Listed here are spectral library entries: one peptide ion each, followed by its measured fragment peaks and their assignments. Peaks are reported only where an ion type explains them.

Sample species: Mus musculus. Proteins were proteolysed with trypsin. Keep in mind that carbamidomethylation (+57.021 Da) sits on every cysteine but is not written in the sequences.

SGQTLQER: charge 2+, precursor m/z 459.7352
(646.351,999) <y5>
(545.305,497) <y4>
(101.071,427) <immonium Q>
(432.220,397) <y3>
(145.061,393) <b2>
(175.119,338) <y1>
(378.703,306) <y6-H2O++>
(304.161,217) <y2>
(117.066,183) <a2>
(273.119,148) <b3>
(757.380,135) <y6-NH3>
(415.190,126) <y3-NH3>
(186.087,101) <int GQ>
(774.410,83) <y6>
(628.338,73) <y5-H2O>
(407.214,72) <y7-H2O++>
(158.092,68) <y1-NH3>
(831.430,64) <y7>
(450.729,57) <precursor-H2O++>
(273.153,51) <y4++>
(356.154,48) <b4-H2O>
(814.398,45) <y7-NH3>
(374.167,44) <b4>
(756.394,44) <y6-H2O>
(245.125,41) <a3>
(287.136,41) <y2-NH3>
(528.277,39) <y4-NH3>
(286.152,39) <y2-H2O>
(414.208,32) <y3-H2O>
Assignment confidence: 0.99

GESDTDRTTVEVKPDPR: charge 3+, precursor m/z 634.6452
(272.171,999) <y2>
(1191.512,152) <b11>
(815.881,125) <b15++>
(1290.582,116) <b12>
(175.119,112) <y1>
(341.181,55) <int KPD>
(159.076,50) <a2>
(187.071,49) <b2>
(255.145,36) <y2-NH3>
(1062.478,36) <b10>
(484.251,34) <y4>
(228.170,31) <int VK>
(102.055,27) <immonium E>
(1262.580,25) <a12>
(213.087,23) <int PD>
(254.161,23) <y2-H2O>
(963.410,20) <b9>
(440.251,18) <int VKPD>
(612.349,16) <y5>
(840.457,15) <y7>
(858.425,13) <y15++>
(158.092,13) <y1-NH3>
(112.087,12) <immonium R-NH3>
Assignment confidence: 0.99

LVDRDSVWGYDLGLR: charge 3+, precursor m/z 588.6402
(159.091,999) <immonium W>
(793.419,808) <y7>
(785.414,521) <b7>
(136.076,509) <immonium Y>
(458.308,508) <y4>
(757.419,470) <a7>
(159.112,411) <int SV-CO>
(573.338,408) <y5>
(686.346,302) <b6>
(979.500,278) <y8>
(175.119,249) <y1>
(185.165,249) <a2>
(345.224,246) <y3>
(201.123,240) <int DL-CO>
(736.394,223) <y6>
(187.107,177) <int SV>
(1028.516,159) <b9>
(776.381,155) <y13++>
(229.117,104) <int DL>
(658.346,97) <a6>
(668.333,85) <b6-H2O>
(213.160,73) <b2>
(286.139,68) <int DLG>
(971.485,68) <b8>
(555.319,64) <y5-H2O>
(943.493,59) <a8>
(599.313,57) <b5>
(514.761,57) <b9++>
(279.098,53) <int YD>
Assignment confidence: 0.99